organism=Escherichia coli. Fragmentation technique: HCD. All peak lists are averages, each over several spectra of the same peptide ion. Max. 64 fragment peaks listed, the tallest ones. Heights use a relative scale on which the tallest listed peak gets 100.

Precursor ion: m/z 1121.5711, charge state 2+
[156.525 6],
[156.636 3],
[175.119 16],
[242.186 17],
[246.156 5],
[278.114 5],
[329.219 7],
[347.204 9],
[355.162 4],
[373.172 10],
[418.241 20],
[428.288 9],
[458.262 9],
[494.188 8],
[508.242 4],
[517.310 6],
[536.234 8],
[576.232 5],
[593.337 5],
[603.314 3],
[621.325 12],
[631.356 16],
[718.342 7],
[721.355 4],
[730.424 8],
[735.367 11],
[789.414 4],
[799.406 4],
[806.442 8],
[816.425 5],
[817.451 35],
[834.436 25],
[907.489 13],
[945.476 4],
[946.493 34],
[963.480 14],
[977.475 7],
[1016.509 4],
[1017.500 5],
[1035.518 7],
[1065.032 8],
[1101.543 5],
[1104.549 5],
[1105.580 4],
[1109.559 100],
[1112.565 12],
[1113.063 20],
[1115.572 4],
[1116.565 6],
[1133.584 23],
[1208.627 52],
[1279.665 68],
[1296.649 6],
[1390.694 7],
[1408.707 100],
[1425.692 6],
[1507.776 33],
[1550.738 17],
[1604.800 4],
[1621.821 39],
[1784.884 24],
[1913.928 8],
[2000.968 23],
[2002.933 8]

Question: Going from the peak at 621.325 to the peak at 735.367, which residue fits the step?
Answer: Spacing 114.042 -> asparagine (N), residue mass 114.043.

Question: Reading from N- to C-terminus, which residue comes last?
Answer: R, that is, arginine.

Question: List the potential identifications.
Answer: LKSEYNVEAVYESVNVATAR
Confidence: 0.99

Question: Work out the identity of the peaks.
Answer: 1408.707 y13; 1109.559 y10; 1279.665 y12; 1208.627 y11; 1621.821 y15; 817.451 y8; 946.493 y9; 1507.776 y14; 834.436 b7; 1784.884 y16; 1133.584 b10; 2000.968 y18; 1113.063 precursor-NH3^2+; 418.241 y4; 242.186 b2; 631.356 y6; 175.119 y1; 963.480 b8; 621.325 b5; 1112.565 precursor-H2O^2+; 735.367 b6; 347.204 y3; 458.262 b4; 1065.032 y19^2+; 730.424 y7; 1913.928 y17; 494.188 internal SEYN; 806.442 a7; 718.342 b6-NH3; 1390.694 y13-H2O; 329.219 b3; 1296.649 b11; 1425.692 b12; 517.310 y5; 1116.565 b10-NH3; 246.156 y2; 278.114 internal YN; 1017.500 b9-H2O iso1; 593.337 a5; 816.425 b7-H2O; 1604.800 y15-NH3; 1115.572 b10-H2O; 1016.509 b9-H2O; 508.242 internal KSEY; 1105.580 a10; 945.476 b8-H2O; 603.314 b5-H2O

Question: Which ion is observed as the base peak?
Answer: The identity of the m/z 1408.707 peak is y13: the last 13 residues (EAVYESVNVATAR), charge 1+.

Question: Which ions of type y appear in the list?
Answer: y1, y2, y3, y4, y5, y6, y7, y8, y9, y10, y11, y12, y13, y14, y15, y16, y17, y18 and y19.

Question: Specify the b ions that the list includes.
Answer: b2, b3, b4, b5, b6, b7, b8, b10, b11 and b12.

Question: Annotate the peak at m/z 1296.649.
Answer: That peak, m/z 1296.649, is b11: the first 11 residues (LKSEYNVEAVY), charge 1+.